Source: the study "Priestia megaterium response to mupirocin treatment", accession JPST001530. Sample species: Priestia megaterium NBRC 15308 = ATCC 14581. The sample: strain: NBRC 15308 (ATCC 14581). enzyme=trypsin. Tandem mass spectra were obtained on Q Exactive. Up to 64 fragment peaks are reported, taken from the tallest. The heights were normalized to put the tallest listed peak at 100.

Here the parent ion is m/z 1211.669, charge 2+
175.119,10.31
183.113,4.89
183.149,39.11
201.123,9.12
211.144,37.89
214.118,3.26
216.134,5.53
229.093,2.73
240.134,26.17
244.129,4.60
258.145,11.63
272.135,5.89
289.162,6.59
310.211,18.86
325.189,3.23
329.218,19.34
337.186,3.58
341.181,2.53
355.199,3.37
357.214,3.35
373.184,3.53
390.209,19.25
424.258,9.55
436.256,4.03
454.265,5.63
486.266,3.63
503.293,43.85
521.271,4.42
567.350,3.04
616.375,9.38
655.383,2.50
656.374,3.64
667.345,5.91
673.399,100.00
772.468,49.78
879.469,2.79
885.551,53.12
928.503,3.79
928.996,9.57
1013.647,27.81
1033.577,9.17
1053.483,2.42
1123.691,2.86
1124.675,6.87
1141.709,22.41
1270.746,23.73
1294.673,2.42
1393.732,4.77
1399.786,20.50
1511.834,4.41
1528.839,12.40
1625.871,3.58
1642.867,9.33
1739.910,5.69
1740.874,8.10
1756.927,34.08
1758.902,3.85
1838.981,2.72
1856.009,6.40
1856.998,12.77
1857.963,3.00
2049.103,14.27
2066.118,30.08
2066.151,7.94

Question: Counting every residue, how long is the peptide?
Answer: Residue count: 22.

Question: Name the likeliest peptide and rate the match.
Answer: ISGVPIVNNEEEQKLVGILTNR
Posterior probability: 0.99

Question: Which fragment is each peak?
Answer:
673.40	y6
885.55	y8
772.47	y7
503.29	y4
183.15	int PI-CO
211.14	int PI
1756.93	y15
2066.12	y18
1013.65	y9
240.13	b3-H2O
1270.75	y11
1141.71	y10
1399.79	y12
329.22	a4
390.21	y3
310.21	int VPI
2049.10	y18-NH3
1528.84	y13
258.15	b3
175.12	y1
424.26	int PIVN
616.38	y5
1642.87	y14
201.12	b2
1124.68	y10-NH3
289.16	y2
667.35	int PIVNNE
272.14	y2-NH3
454.27	b5
183.11	b2-H2O
244.13	int SGV
436.26	b5-H2O
928.50	y16++
656.37	y6-NH3
486.27	y4-NH3
373.18	y3-NH3
357.21	b4
214.12	int VN
567.35	b6
1123.69	y10-H2O
229.09	int NN
341.18	int SGVP
655.38	y6-H2O

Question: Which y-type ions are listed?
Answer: y1, y2, y3, y4, y5, y6, y7, y8, y9, y10, y11, y12, y13, y14, y15, y16 and y18.

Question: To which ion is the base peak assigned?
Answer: m/z 673.399 is due to y6, that is, the last 6 residues (GILTNR), charge 1+.

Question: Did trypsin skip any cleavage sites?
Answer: 1 missed, following K14.